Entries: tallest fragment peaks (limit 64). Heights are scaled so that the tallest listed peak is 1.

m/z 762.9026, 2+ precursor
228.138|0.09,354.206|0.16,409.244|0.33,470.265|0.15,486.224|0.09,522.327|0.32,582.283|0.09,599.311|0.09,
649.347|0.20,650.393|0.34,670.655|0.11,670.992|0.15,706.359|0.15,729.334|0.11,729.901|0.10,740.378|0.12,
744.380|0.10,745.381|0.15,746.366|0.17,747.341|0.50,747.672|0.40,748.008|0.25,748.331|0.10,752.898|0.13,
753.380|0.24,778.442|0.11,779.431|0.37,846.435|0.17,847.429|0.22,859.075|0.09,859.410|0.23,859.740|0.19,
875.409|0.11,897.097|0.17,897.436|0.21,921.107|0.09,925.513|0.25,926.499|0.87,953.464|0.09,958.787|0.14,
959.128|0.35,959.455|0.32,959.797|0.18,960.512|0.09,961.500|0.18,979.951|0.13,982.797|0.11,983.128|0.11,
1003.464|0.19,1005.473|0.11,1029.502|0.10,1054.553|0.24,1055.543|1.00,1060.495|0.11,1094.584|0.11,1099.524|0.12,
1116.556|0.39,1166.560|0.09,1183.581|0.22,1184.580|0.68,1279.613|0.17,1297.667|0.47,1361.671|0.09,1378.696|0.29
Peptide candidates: {"LNLEEFQ(+0.98)QLYVK": "very strong, 98%"}
Monoisotopic mass: 1523.7872 Da
Bonds covered: 11 of 11
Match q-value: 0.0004
Source protein: Visinin-like protein 1 (VSNL1, P62760)
Neutral mass: 1523.791 Da
Fragment ions:
228.138|0.09 b(2),354.206|0.16 unassigned,409.244|0.33 y(3),470.265|0.15 b(4),486.224|0.09 unassigned,522.327|0.32 y(4),582.283|0.09 b(5)-NH3,599.311|0.09 b(5),
649.347|0.20 y(10)^2,650.393|0.34 y(5),670.655|0.11 unassigned,670.992|0.15 unassigned,706.359|0.15 y(11)^2,729.334|0.11 b(6)-NH3,729.901|0.10 unassigned,740.378|0.12 unassigned,
744.380|0.10 unassigned,745.381|0.15 unassigned,746.366|0.17 b(6),747.341|0.50 unassigned,747.672|0.40 unassigned,748.008|0.25 unassigned,748.331|0.10 unassigned,752.898|0.13 unassigned,
753.380|0.24 unassigned,778.442|0.11 unassigned,779.431|0.37 y(6),846.435|0.17 unassigned,847.429|0.22 unassigned,859.075|0.09 unassigned,859.410|0.23 unassigned,859.740|0.19 unassigned,
875.409|0.11 b(7),897.097|0.17 unassigned,897.436|0.21 unassigned,921.107|0.09 unassigned,925.513|0.25 unassigned,926.499|0.87 y(7),953.464|0.09 unassigned,958.787|0.14 unassigned,
959.128|0.35 unassigned,959.455|0.32 unassigned,959.797|0.18 unassigned,960.512|0.09 unassigned,961.500|0.18 unassigned,979.951|0.13 unassigned,982.797|0.11 unassigned,983.128|0.11 unassigned,
1003.464|0.19 b(8),1005.473|0.11 unassigned,1029.502|0.10 unassigned,1054.553|0.24 unassigned,1055.543|1.00 y(8),1060.495|0.11 unassigned,1094.584|0.11 unassigned,1099.524|0.12 b(9)-NH3,
1116.556|0.39 b(9),1166.560|0.09 y(9)-H2O,1183.581|0.22 unassigned,1184.580|0.68 y(9),1279.613|0.17 b(10),1297.667|0.47 y(10),1361.671|0.09 b(11)-NH3,1378.696|0.29 b(11)

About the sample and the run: Sample origin: Homo sapiens. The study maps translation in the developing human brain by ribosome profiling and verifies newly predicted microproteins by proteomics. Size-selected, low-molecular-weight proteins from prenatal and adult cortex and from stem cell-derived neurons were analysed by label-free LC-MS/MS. Digestion: trypsin. Spectra from LTQ Orbitrap Velos, fragmentation method CID.